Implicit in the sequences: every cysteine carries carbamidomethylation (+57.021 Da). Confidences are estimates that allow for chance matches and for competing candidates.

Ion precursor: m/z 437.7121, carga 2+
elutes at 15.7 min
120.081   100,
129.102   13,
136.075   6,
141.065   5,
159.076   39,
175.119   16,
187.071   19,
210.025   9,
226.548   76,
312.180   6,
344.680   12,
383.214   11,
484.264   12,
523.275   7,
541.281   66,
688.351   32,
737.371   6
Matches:
1. DAFGTAHR, 99%
Mods: none
Chemical formula: C37H55N13O12
Calculated mass: 873.4093 Da
Precursor mass error: +0.4 ppm
Backbone bonds with an ion: 6 of 7
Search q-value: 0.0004
Measured neutral mass: 873.410 Da
Residues the ladder does not order: D1-A2
Annotation:
| m/z | ion |
|---|---|
| 175.119 | y1 |
| 312.180 | y2 |
| 383.214 | y3 |
| 484.264 | y4 |
| 541.281 | y5 |
| 688.351 | y6 |
| 344.680 | y6++ |
| 187.071 | b2 |
| 523.275 | y5-H2O |
| 159.076 | a2 |
| 120.081 | imm F |

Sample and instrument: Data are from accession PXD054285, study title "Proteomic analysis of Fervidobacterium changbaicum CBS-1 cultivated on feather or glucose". Taxon: Fervidobacterium changbaicum. The sample: strain: CBS-1; genome: CP026721. Protein digestion was performed with trypsin. The measurements were made on Orbitrap Exploris 480.